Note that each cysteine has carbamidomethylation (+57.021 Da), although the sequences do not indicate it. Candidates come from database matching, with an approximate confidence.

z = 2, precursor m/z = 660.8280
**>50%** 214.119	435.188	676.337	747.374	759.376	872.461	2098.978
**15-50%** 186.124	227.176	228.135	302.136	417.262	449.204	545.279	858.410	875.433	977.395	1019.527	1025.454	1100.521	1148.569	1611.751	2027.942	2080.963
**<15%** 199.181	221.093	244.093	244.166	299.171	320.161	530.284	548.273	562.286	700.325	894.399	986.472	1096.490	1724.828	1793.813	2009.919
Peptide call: TAEFLVDQQNR (very strong)
Elemental formula: C56H89N17O20
Precursor error: -4.2 ppm
Explained intensity: 27%
Protein match: Pyruvate carboxylase (SMACR_05967, A0A8S8ZUM7)
Residues: 296-306
Organism: Sordaria macrospora
Observed mass: 1319.641 Da
Assignments: b3 = 302.14, b4 = 449.20, y4 = 545.28, b5 = 562.29, y6 = 759.38, y7 = 872.46, y8 = 1019.53, y9 = 1148.57

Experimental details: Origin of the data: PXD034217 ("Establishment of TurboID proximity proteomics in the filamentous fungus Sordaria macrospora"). The origin of the sample is Sordaria macrospora. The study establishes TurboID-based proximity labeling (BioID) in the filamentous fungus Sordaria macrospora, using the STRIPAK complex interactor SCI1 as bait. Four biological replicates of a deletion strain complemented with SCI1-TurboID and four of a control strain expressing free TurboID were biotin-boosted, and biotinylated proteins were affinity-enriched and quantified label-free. Proteins were cut into peptides with trypsin. Source instrument: Q Exactive HF. Multiply charged fragments may be listed at their singly charged m/z, since the data were charge-deconvoluted.